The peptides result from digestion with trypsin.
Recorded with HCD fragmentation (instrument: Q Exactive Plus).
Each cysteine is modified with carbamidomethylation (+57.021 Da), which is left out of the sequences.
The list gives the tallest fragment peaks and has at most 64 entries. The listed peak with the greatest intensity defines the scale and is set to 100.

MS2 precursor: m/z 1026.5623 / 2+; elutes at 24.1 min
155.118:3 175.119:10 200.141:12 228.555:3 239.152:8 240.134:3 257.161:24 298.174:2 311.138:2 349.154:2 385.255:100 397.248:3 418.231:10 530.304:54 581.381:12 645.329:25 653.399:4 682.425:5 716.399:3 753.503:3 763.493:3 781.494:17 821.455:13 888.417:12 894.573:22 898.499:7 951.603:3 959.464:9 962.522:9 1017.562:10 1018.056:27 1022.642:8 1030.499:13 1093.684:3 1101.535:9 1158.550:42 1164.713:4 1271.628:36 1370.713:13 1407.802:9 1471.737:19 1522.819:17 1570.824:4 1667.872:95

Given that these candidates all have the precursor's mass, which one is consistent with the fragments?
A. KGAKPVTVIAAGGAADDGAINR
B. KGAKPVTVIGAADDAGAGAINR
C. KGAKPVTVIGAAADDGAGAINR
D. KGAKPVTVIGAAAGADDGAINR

Answer: D, KGAKPVTVIGAAAGADDGAINR. Matched b and y ions by option: 21 for A, 23 for B, 25 for C and 27 for D.

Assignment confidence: 0.99
Fragment matches:
385.255: b4
1667.872: y18
530.304: y5
1158.550: y13
1271.628: y14
1018.056: prec-17^2+
645.329: y6
257.161: b3
894.573: b9
1471.737: y16
1522.819: b17
781.494: b8
1030.499: y11
1370.713: y15
888.417: y9
200.141: int. AK
581.381: b6
1017.562: prec-18^2+
175.119: y1
1407.802: b16
1101.535: y12
962.522: y21^2+
959.464: y10
1022.642: b11
239.152: b3-18
898.499: y19^2+
682.425: b7
1164.713: b13
1570.824: y17
240.134: b3-17
951.603: b10
1093.684: b12
763.493: b8-18
753.503: a8
397.248: int. PVTV